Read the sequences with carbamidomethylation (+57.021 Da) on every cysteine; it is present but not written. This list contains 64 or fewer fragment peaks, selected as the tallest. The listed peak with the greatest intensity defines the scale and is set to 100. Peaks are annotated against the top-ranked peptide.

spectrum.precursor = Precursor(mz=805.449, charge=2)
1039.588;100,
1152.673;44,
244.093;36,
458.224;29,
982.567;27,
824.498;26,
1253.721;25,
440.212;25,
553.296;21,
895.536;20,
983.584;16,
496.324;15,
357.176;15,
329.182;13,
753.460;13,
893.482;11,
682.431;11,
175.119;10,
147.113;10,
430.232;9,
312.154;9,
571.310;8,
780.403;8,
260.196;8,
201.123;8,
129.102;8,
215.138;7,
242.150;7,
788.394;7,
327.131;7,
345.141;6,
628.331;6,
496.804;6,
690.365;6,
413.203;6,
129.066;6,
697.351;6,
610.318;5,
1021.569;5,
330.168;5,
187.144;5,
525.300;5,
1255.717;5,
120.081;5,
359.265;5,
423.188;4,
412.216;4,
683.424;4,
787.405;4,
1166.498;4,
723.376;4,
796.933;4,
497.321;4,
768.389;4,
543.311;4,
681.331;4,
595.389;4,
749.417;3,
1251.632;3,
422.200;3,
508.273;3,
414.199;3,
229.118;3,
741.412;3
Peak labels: y1 +K = 147.113; y2 +L = 260.196; y3 +V = 359.265; y4 +H = 496.324; y5 +V = 595.389; y6 +S = 682.431; y7 +A = 753.460; y8 +A = 824.498; y9 +A = 895.536; y10 +S = 982.567; y11 +G = 1039.588; y12 +L = 1152.673; y13 +T = 1253.721; y15²⁺ +DL = 741.412; b2 +GA = 129.066; b3 +D = 244.093; b4 +L = 357.176; b5 +T = 458.224; b6 +L = 571.310; b7 +G = 628.331; b14 = 1251.632; y1-H2O = 129.102; y11-H2O = 1021.569; b5-H2O = 440.212; b6-H2O = 553.296; b7-H2O = 610.318; b8-H2O = 697.351; b9-H2O = 768.389; a4 = 329.182; a5 = 430.232; a6 = 543.311; parent-NH3²⁺ = 796.933; internal LT-CO = 187.144; internal DL-CO = 201.123; internal LT = 215.138; internal DL = 229.118; internal DLT-H2O = 312.154; internal DLT = 330.168
Proposed sequence: GADLTLGSAAASVHVLK 0.99
Elemental formula: C70H120N20O23
Calculated mass: 1608.8835 Da
Bond coverage: 15 of 16

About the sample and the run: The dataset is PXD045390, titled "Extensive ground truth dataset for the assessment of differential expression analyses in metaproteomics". Digestion enzyme: trypsin. The instrument in this experiment was Orbitrap Exploris 480; ions were fragmented by HCD.